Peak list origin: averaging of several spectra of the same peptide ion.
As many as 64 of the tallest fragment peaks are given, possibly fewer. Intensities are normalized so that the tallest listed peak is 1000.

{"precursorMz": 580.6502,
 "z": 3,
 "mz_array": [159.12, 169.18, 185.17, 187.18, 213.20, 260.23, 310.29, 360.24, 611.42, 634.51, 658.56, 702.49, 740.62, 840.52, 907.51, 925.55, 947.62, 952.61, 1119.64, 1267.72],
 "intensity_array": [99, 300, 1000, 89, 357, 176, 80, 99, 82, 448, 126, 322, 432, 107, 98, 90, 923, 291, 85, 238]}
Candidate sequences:
  LM(+15.99)LVSDILHNSSAPVK, probable
Modified residues: oxidation on M2
Molecular formula: C76H130N20O24S
Calculated mass: 1738.9288 Da
Intensity explained: 33%
Labelled peaks: 611.42 [b11-H2O²⁺] | 634.51 [y12²⁺] | 702.49 [y7] | 740.62 [y14²⁺] | 952.61 [y9] | 1267.72 [y12]

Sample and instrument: Biological source: Zea mays. Acquired with HCD fragmentation. Expect fragment mass errors of up to 0.5 m/z.